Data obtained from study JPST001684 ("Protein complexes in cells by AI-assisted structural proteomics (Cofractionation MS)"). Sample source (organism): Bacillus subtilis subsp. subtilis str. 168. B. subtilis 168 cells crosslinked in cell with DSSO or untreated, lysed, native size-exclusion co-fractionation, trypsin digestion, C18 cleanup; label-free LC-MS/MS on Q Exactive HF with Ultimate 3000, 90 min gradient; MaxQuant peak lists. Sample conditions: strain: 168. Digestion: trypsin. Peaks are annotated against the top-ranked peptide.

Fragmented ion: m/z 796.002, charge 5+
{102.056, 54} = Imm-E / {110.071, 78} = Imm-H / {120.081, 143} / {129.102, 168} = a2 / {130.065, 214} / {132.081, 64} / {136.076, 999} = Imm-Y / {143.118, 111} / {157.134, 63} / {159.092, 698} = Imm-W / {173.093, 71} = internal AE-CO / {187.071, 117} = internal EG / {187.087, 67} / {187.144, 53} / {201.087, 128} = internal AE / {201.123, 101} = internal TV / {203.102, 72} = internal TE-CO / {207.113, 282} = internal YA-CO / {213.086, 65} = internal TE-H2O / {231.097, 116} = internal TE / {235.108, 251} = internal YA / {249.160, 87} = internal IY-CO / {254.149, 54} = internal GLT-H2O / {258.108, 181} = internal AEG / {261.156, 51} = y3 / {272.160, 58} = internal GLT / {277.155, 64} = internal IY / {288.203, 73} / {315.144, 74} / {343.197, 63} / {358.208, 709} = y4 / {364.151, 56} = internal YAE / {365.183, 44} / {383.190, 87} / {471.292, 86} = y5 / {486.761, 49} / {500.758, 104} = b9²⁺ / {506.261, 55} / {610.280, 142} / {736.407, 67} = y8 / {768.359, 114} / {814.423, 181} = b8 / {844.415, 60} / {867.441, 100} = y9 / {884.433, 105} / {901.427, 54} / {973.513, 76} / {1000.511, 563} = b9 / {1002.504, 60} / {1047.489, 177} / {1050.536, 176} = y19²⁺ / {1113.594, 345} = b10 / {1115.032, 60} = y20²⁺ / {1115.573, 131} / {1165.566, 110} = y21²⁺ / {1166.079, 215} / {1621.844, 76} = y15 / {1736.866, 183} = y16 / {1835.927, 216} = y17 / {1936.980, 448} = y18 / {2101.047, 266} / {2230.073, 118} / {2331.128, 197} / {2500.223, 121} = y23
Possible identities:
1. VGLKTEEGWIYAEGLTEYTVDEENRLLMAGHLPGGK: 90%
Modified residues: none
Chemical formula: C177H275N45O57S
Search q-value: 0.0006
Species: Bacillus subtilis